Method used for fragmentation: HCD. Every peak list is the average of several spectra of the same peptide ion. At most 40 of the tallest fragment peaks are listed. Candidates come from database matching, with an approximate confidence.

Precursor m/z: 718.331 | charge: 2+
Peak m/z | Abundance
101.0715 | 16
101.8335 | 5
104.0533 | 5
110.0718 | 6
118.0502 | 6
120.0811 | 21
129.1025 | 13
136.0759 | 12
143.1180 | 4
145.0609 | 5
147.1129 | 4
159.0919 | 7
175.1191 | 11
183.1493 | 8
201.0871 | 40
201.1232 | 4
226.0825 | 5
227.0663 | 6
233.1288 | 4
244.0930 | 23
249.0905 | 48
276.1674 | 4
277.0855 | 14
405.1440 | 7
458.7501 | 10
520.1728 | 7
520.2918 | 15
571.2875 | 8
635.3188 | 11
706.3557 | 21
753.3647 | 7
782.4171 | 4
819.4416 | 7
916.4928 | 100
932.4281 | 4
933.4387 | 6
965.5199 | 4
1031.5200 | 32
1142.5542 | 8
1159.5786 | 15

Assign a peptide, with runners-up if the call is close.
[+42.0106]-SM[+15.9949]QDPIADMLTR, firm, 99%

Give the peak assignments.
916.4928 y(8), 249.0905 a(2), 1031.5200 y(9), 244.0930 internal-QD, 706.3557 y(6), 101.0715 imm. Q, 1159.5786 y(10), 520.2918 y(4), 277.0855 b(2), 175.1191 y(1), 635.3188 y(5), 458.7501 y(8) 2+, 1142.5542 y(10)-NH3, 571.2875 y(10)-H2O 2+, 520.1728 b(4), 405.1440 b(3), 819.4416 y(7), 104.0533 imm. M, 276.1674 y(2)

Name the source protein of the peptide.
Small ribosomal subunit protein uS8 (rpsH, P0A7W7), residues 2 to 13.

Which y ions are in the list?
y1, y2, y4, y5, y6, y7, y8, y9 and y10.